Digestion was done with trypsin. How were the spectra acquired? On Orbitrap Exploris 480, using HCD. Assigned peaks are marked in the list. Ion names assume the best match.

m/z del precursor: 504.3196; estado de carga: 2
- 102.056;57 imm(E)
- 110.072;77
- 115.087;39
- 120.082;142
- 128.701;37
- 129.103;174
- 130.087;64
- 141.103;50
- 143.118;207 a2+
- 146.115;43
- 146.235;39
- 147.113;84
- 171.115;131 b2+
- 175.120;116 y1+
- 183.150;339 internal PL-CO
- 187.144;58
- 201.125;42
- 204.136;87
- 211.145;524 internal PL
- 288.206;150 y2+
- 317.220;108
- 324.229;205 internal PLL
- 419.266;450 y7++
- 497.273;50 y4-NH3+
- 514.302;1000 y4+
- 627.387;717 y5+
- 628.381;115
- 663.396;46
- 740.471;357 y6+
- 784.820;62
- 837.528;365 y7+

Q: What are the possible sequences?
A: VAPLLPELR
Confidence in the match: 0.99

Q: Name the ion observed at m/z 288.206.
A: The m/z 288.206 peak is y2+, meaning the last 2 residues (LR), charge 1+.

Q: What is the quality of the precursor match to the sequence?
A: Using the theoretical m/z of 504.3160, one obtains an error of +7.1 ppm.